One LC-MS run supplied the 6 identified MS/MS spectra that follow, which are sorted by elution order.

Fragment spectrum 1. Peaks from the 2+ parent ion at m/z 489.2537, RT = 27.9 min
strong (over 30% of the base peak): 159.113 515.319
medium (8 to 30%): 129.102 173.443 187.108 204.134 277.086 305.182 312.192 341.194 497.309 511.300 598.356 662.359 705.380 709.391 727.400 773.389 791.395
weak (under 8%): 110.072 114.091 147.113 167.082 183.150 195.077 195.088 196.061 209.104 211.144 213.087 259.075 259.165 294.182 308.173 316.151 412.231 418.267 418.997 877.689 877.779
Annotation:
129.10,y1-H2O
147.11,y1
159.11,a2
183.15,int(PL-CO)
187.11,b2
204.13,y2
211.14,int(PL)
259.08,int(EM(ox)-H2O)
277.09,int(EM(ox))
294.18,int(PLT-H2O)
305.18,y3
312.19,int(PLT)
316.15,b3
418.27,y4
497.31,y5-H2O
515.32,y5
598.36,y6-CH4SO
662.36,y6
727.40,y7-CH4SO
773.39,y7-H2O
791.40,y7
First choice: SVEM(ox)PLTGK (99%)
Explained intensity: 74%
Further peaks fit a co-eluting peptide: GTIGHVAHGK [z=2] - y3 341.19, y4 412.23, y5 511.30, y7 705.38

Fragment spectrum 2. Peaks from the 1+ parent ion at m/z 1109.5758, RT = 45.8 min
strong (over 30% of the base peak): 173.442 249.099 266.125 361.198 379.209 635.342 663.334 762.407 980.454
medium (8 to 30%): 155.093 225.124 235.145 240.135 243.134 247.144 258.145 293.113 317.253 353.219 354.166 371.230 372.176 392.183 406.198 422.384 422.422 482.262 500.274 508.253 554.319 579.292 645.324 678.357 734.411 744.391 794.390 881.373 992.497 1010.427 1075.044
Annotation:
258.15,b2
354.17,int(EIE-H2O)
371.23,b3
372.18,int(EIE)
392.18,int(EYV)
406.20,int(IEY)
482.26,b4-H2O
500.27,b4
635.34,a5
645.32,b5-H2O
663.33,b5
734.41,a6
744.39,b6-H2O
762.41,b6
992.50,b8
First choice: KEIEYVETV (99%)
Explained intensity: 35%

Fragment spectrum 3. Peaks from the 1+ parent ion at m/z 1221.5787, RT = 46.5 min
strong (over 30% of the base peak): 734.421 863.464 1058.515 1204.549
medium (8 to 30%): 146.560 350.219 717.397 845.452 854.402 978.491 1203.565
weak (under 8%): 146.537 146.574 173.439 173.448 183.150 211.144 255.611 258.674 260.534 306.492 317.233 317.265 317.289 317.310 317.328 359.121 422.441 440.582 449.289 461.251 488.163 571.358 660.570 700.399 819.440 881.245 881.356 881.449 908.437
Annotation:
183.15,int(PI-CO)
211.14,int(PI)
359.12,b3
488.16,b4
717.40,y6-NH3
734.42,y6
845.45,y7-H2O
854.40,b7
863.46,y7
978.49,y8
1203.57,precursor-H2O
1204.55,precursor-NH3
First choice: NEDEPIRVSY (90%)
Explained intensity: 62%

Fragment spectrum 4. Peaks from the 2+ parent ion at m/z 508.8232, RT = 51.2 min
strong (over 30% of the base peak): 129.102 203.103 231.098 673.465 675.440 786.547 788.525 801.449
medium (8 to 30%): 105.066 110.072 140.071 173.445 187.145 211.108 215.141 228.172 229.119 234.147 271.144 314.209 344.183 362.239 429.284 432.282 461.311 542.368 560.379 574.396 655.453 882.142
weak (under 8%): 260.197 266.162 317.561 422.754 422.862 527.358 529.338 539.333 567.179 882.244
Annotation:
203.10,a2
231.10,b2
260.20,y2
314.21,y3-NH3
344.18,b3
429.28,int(KTAK)
432.28,y4
542.37,y5-H2O
560.38,y5
655.45,y6-H2O
673.47,y6
786.55,y7
First choice: TEIIKTAKI (99%)
Explained intensity: 32%

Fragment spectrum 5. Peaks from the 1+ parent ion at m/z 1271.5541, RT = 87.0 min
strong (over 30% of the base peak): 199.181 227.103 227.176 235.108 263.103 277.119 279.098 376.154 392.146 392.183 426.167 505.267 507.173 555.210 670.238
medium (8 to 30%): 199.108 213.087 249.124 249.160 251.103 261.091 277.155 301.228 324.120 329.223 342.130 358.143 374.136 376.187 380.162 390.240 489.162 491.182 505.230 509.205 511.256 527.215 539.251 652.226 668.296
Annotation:
199.18,a2
227.18,b2
261.09,y2-H2O
279.10,y2
324.12,int(EDP-H2O)
342.13,int(EDP)
358.14,y3-H2O
374.14,int(DFE-H2O)
376.15,y3
390.24,b3
392.15,int(DFE)
392.18,int(IYD)
426.17,int(YDF)
491.18,y4
505.27,b4
507.17,int(DFED)
539.25,int(IYDF)
555.21,int(YDFE)
First choice: IIYDFEDPEM (99%)
Explained intensity: 65%

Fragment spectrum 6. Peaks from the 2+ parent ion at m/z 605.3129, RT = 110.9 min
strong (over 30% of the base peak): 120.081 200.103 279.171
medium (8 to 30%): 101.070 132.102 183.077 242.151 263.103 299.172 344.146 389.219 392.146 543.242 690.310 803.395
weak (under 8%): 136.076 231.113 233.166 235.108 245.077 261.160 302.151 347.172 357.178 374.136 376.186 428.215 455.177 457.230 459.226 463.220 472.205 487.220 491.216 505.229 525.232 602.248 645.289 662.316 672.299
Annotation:
101.07,immonium Q
120.08,immonium F
132.10,y1
183.08,b2-NH3
200.10,b2
235.11,int(DF-CO)
242.15,int(LQ)
245.08,int(ED)
261.16,y2-H2O
263.10,int(DF)
279.17,y2
299.17,b3
344.15,int(VED)
357.18,int(QVE)
374.14,int(EDF-H2O)
376.19,int(DFL)
389.22,y3-H2O
392.15,int(EDF)
428.22,b4
472.21,int(QVED)
491.22,int(VEDF)
505.23,int(EDFL)
525.23,b5-H2O
543.24,b5
662.32,a6
672.30,b6-H2O
690.31,b6
803.40,b7
First choice: AQVEDFLQFL (99%)
Explained intensity: 87%

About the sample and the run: The material is from Homo sapiens. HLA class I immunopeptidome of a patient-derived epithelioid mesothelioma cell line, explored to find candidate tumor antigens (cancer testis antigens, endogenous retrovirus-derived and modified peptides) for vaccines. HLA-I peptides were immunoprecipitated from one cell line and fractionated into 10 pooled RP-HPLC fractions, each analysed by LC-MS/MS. Protease digestion: not performed. Measurements were performed with Orbitrap Fusion as the instrument.